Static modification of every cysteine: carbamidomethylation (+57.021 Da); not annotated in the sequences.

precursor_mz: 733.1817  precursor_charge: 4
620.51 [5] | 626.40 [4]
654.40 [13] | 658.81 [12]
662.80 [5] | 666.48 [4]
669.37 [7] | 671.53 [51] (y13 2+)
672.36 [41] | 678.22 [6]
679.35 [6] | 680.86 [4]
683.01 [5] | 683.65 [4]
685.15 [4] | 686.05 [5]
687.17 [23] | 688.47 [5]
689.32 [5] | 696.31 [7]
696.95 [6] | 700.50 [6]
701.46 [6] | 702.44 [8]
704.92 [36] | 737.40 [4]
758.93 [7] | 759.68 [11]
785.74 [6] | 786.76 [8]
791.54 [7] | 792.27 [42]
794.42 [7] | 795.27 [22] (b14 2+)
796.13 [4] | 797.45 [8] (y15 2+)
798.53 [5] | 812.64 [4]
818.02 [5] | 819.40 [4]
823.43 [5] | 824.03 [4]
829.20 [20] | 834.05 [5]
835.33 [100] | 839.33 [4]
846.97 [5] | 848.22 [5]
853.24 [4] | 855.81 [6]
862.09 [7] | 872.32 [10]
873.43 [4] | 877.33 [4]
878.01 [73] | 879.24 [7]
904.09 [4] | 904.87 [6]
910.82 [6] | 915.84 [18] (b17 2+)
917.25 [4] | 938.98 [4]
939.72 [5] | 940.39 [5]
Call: DALKEVLKRALVHDGLARGIREASKAL
Reliability: 90%
Molecular formula: C128H225N41O37; Calculated monoisotopic mass: 2928.6985 Da; Mass error: -0.3 ppm; Explained intensity: 14%; Bonds covered: 3 of 26; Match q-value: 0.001; From protein: Small ribosomal subunit protein eS12A (rps1201, O14062); Location: 31-57; Organism: Schizosaccharomyces pombe; Measured neutral mass: 2928.698 Da; Order not shown by the fragments: D1-V12, H13-D14, G15-A17, R18-L27

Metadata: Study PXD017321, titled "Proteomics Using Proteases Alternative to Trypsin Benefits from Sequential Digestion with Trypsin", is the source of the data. Sample species: Schizosaccharomyces pombe OY26. Recorded for this sample: strain: oy26; material: whole cell lysate; extract: in-gel digest with AspN. Cleaved with Asp-N. How were the spectra acquired? On LTQ Orbitrap Elite, using CID. The fragment scans are low resolution (about ±0.5 m/z).